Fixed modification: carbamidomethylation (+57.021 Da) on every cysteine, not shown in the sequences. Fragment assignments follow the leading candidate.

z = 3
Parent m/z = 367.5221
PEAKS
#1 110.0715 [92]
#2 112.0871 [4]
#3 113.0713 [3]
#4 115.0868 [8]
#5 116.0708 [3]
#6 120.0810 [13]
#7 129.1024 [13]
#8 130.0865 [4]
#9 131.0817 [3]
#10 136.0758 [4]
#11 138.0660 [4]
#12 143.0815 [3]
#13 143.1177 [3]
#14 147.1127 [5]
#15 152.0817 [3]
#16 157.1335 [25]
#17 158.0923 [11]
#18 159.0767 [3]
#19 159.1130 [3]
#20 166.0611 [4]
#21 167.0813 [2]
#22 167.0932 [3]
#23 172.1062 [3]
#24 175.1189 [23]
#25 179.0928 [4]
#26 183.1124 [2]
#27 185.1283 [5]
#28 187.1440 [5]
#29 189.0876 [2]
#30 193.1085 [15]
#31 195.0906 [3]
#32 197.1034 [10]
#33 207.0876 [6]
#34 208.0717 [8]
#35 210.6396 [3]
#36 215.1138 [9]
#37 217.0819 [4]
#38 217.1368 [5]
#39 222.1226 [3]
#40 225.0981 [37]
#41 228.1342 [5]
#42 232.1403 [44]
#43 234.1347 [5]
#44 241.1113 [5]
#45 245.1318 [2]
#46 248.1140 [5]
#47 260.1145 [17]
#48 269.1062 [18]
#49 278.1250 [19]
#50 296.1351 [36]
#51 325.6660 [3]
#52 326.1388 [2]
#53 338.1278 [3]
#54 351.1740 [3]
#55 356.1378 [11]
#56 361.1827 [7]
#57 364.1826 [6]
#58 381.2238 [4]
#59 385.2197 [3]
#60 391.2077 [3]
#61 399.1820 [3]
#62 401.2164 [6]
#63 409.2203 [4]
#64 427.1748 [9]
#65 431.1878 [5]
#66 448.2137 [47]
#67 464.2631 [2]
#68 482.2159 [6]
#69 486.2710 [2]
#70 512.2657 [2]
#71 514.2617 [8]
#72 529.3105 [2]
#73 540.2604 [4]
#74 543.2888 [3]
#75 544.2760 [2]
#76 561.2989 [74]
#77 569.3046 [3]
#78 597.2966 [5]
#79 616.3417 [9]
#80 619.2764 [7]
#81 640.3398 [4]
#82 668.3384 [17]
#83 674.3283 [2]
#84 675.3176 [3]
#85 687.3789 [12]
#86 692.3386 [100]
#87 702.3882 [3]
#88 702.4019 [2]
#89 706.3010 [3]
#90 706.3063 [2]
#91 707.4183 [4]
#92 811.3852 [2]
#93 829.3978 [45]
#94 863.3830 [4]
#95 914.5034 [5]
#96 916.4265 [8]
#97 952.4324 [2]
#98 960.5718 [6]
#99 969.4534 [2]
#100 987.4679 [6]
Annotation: 175.1189 -> y1, 232.1403 -> y2, 361.1827 -> y3, 448.2137 -> y4, 561.2989 -> y5, 692.3386 -> y6, 829.3978 -> y7, 916.4265 -> y8, 987.4679 -> y9, 185.1283 -> b2, 409.2203 -> b4, 540.2604 -> b5, 158.0923 -> y1-NH3, 215.1138 -> y2-NH3, 431.1878 -> y4-NH3, 543.2888 -> y5-H2O, 544.2760 -> y5-NH3, 674.3283 -> y6-H2O, 675.3176 -> y6-NH3, 811.3852 -> y7-H2O, 969.4534 -> y9-H2O, 391.2077 -> b4-H2O, 157.1335 -> a2, 381.2238 -> a4, 512.2657 -> a5, 131.0817 -> internal AS-CO, 159.0767 -> internal AS, 189.0876 -> internal SE-CO, 197.1034 -> internal SH-CO, 207.0876 -> internal SH-H2O, 217.0819 -> internal SE, 217.1368 -> internal MI-CO, 225.0981 -> internal SH, 241.1113 -> internal HM-CO, 245.1318 -> internal MI, 269.1062 -> internal HM, 278.1250 -> internal ASH-H2O, 296.1351 -> internal ASH, 338.1278 -> internal SHM-H2O, 356.1378 -> internal SHM, 427.1748 -> internal ASHM, 110.0715 -> imm. H, 112.0871 -> imm. R-NH3
ID: IASHMISEGR
Assignment confidence: 99%
Modifications: none; Molecular formula: C45H77N15O15S; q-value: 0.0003; Neutral mass: 1099.544 Da; Residues whose order the peaks leave open: none

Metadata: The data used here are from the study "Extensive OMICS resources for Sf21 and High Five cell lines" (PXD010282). The study's record names Spodoptera frugiperda and Trichoplusia ni. The sample: strain: Sf21; material: cells; extract: tryptic peptides, high pH reversed-phase prefractionated; method: MaxQuant Andromeda peak list, HCD FTMS. Digested with trypsin. Charge deconvolution was applied to those fragments whose charge was readable.